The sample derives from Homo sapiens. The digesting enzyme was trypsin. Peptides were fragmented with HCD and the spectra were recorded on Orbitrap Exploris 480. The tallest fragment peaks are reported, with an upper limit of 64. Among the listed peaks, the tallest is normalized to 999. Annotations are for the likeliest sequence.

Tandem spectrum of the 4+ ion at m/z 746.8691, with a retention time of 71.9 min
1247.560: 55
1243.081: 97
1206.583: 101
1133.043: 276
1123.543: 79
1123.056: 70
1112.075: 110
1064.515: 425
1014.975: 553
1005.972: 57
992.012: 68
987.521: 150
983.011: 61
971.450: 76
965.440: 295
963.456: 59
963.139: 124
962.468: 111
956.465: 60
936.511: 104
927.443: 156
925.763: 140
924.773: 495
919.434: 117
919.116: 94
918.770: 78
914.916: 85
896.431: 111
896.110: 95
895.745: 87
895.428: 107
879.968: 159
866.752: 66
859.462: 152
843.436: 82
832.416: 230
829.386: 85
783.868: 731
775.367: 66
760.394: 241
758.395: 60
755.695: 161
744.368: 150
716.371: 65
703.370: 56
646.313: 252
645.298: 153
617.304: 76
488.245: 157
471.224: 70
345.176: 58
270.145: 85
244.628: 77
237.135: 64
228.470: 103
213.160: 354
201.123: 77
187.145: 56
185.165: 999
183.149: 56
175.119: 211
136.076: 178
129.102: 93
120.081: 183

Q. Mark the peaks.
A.
imm(F) 120.08
imm(Y) 136.08
y1 175.12
a2 185.17
int LS 201.12
b2 213.16
int HV 237.14
y4^2 244.63
int SSLG 345.18
y4-NH3 471.22
y4 488.25
y6 646.31
y20^3 755.70
y14^2 783.87
y8 832.42
y23^3 866.75
y16^2 914.92
y25^3 924.77
y26^3 962.47
y17^2 965.44
y18-H2O^2 1005.97
y18^2 1014.98
y19^2 1064.52
y20^2 1133.04
y22^2 1243.08
y12 1247.56

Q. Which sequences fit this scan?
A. VLSSLGYHVVTFDYRGWGDSVGTPSER - 99%

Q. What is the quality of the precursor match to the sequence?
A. Computed m/z 746.8689, giving +0.3 ppm error.